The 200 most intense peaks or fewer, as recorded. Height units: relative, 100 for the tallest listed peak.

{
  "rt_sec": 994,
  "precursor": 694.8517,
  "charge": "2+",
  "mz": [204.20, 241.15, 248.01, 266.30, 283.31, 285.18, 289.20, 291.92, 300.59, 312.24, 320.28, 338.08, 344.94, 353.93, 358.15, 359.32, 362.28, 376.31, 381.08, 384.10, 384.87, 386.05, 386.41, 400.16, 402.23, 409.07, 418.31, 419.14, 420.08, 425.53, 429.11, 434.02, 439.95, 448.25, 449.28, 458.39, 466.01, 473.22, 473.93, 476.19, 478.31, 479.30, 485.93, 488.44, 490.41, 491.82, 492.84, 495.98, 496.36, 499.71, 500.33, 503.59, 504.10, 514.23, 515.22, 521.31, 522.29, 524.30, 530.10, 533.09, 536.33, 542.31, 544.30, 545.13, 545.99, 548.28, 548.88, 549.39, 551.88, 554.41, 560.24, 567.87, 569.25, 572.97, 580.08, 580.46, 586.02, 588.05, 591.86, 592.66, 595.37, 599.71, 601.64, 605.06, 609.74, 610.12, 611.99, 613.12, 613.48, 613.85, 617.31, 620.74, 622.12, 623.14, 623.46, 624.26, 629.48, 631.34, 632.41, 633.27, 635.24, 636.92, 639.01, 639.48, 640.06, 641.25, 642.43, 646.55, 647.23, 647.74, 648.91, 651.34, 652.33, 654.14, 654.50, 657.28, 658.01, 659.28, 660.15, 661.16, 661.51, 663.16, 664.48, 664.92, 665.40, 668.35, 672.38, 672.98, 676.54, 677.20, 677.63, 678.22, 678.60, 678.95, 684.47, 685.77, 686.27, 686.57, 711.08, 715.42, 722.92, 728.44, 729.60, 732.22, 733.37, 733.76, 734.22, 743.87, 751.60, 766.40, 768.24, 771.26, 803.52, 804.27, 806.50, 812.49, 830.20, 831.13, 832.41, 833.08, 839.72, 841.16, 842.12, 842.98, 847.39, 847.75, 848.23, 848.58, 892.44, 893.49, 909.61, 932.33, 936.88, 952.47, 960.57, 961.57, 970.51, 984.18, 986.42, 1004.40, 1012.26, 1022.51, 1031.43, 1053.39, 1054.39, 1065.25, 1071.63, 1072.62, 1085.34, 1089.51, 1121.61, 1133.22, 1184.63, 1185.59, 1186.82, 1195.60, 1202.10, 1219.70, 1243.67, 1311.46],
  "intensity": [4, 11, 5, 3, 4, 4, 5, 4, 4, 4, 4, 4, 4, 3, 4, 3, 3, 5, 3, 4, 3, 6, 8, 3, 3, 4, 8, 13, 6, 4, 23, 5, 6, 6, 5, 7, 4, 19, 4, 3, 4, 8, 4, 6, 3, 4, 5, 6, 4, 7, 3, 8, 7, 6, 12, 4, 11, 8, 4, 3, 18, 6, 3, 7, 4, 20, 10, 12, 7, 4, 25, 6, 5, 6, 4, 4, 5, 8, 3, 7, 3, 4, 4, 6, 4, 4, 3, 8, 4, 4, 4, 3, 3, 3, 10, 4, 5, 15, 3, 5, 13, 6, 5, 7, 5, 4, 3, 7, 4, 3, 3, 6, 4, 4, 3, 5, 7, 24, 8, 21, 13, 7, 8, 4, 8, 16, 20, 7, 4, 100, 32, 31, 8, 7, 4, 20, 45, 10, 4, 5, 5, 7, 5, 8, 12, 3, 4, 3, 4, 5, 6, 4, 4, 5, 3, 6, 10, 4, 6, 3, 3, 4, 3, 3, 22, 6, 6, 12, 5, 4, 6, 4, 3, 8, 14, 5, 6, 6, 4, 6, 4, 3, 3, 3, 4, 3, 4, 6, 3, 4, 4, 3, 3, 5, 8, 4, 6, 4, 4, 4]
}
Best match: AVEELNGKETNGK
Chance of being right: 99%
Also possible: nothing close
Mods: none; Formula: C57H97N17O23; Mass error: -3.9 ppm; Backbone bonds with an ion: 7 of 12; Taxon: Prymnesium parvum; Residues whose order the peaks leave open: A1-E3, G7-K8, T10-N11, G12-K13
Fragment assignments:
204.20	y2
419.14	y4
429.11	b4
514.23	a5
524.30	b5-H2O
536.33	b10^2 or y10-H2O^2
542.31	b5
548.28	y5
659.28	y6-NH3 or y12^2
686.27	precursor-H2O^2
733.37	y7
847.39	y8
952.47	b9-H2O
960.57	y9
961.57	y9 iso1
970.51	b9
1089.51	y10
1185.59	b11

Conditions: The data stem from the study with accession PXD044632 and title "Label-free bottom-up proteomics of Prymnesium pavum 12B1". Origin (species): Prymnesium parvum. Sample details: strain: 12B1; material: lyophilized cell pellet; extract: tryptic peptides (urea/SDS lysate). Digest: trypsin. Run on Orbitrap Fusion, fragmented with CID. Fragments were measured at unit resolution, so match them within 0.5 m/z.